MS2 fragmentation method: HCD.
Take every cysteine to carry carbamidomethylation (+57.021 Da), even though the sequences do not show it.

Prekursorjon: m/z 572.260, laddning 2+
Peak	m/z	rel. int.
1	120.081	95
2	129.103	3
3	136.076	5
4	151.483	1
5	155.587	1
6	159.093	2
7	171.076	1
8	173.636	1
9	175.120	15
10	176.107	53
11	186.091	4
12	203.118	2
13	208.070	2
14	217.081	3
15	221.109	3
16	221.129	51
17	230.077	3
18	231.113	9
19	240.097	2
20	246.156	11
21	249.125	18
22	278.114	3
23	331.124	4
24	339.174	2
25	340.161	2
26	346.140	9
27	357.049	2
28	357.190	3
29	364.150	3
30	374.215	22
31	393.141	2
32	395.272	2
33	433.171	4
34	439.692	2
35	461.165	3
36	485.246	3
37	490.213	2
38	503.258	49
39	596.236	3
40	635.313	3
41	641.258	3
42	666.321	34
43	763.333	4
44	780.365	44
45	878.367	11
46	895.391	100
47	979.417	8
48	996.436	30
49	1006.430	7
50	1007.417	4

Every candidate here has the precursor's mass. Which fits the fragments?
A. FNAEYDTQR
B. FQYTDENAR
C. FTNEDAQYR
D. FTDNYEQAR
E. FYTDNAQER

D: FTDNYEQAR.

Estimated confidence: very high
Fragment matches: y1 (175.120), y2 (246.156), y3 (374.215), y4 (503.258), y5 (666.321), y6 (780.365), y7 (895.391), y8 (996.436), b2 (249.125), b3 (364.150), b5 (641.258), y3-NH3 (357.190), y4-H2O (485.246), y6-NH3 (763.333), y7-NH3 (878.367), y8-NH3 (979.417), y8-NH3++ (490.213), b2-H2O (231.113), b3-H2O (346.140), b4-NH3 (461.165), a2 (221.129), int(TD) (217.081), int(DN) (230.077), int(NY) (278.114), int(TDN) (331.124), int(DNY) (393.141), imm(F) (120.081), imm(Y) (136.076)